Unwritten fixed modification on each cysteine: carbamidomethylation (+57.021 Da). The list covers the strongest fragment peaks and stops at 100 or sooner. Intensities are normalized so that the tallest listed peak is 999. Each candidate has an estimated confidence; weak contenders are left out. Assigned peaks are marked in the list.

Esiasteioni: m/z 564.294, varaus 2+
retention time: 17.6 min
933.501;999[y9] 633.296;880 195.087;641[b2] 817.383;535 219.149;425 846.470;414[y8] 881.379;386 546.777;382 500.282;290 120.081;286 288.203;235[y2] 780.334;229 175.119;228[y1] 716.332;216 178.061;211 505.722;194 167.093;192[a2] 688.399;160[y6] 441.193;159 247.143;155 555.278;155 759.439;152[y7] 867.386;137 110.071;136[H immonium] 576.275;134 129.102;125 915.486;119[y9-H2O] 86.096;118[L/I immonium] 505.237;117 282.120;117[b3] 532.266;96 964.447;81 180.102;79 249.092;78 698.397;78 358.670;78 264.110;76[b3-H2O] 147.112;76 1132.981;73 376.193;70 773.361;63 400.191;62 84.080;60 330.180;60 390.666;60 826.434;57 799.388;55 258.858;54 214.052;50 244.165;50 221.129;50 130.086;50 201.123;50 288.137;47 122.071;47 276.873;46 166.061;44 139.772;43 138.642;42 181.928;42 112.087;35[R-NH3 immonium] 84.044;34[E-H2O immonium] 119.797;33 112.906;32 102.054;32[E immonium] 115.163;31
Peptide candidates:
  GHSSAGTLELR (prob. 0.99)
Mods: none; Elemental formula: C46H78N16O17; Calculated monoisotopic mass: 1126.5731 Da; Intensity explained: 35%; Backbone bonds with an ion: 6 of 10; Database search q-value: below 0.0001; From protein: RNA polymerase I specific transcription initiation factor RRN3 (TGME49_238880, S8F4W9); Protein positions: 2707-2717; Species: Toxoplasma gondii; Residues the ladder does not order: G1-H2, G6-E9
Looks chimeric with: VFTM(ox)GAENSR [z=2] - 247.143 -> b2, 376.193 -> y3, 505.237 -> y4, 576.275 -> y5, 633.296 -> y6, 780.334 -> y7, 881.379 -> y8

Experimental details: The sample was taken from Toxoplasma gondii ME49. The peptides come from proteins digested with trypsin. MS instrument: Orbitrap Eclipse.